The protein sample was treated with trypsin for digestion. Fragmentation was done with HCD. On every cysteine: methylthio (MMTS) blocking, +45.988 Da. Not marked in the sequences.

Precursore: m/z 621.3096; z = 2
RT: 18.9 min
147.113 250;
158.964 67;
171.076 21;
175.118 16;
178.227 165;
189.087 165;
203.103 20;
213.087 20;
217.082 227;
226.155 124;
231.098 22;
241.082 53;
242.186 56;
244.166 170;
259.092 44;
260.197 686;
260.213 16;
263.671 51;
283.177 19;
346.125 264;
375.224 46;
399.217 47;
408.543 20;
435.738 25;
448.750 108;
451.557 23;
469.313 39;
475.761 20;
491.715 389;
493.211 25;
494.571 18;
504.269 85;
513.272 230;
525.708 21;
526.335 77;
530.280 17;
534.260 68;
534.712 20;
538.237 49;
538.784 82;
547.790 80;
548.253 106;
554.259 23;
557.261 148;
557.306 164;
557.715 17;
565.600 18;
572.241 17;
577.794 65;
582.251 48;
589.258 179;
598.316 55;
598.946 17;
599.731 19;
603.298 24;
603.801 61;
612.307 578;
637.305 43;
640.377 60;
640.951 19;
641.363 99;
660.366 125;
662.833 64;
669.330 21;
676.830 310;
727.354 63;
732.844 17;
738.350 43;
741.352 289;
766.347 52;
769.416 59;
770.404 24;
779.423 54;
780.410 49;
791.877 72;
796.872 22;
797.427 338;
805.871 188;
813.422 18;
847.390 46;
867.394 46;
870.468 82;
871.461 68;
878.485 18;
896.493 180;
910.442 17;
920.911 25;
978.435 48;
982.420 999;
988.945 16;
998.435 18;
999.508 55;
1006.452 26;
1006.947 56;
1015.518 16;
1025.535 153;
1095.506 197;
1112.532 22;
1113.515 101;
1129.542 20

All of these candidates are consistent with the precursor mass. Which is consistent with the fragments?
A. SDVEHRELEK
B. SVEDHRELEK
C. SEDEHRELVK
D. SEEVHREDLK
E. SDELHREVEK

SEEVHREDLK, candidate D. How many b and y ions match? 4 for A, 4 for B, 7 for C, 21 for D and 12 for E.

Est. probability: 99%
Marked peaks: y1 (147.113), a2 (189.087), b2 (217.082), internal-EE-28 (231.098), internal-EE-18 (241.082), y2-18 (242.186), internal-EE (259.092), y2 (260.197), b3 (346.125), y3 (375.224), y6(2+) (399.217), y7(2+) (448.750), b8(2+) (491.715), y4 (504.269), y8(2+) (513.272), internal-HRED (538.237), b9(2+) (548.253), a5 (554.259), y9(2+) (577.794), b5 (582.251), p-18(2+) (612.307), y5 (660.366), b6 (738.350), y6-18 (779.423), y6 (797.427), b7 (867.394), y7-18 (878.485), y7 (896.493), b8 (982.420), y8 (1025.535), b9 (1095.506)
Probable second peptide in the scan: RRPPKGEEGSEEEETENGPKPK (4+), giving y2 (244.166), y4 (469.313), y5 (526.335), y6 (640.377), y7 (769.416), y8 (870.468), y9 (999.508)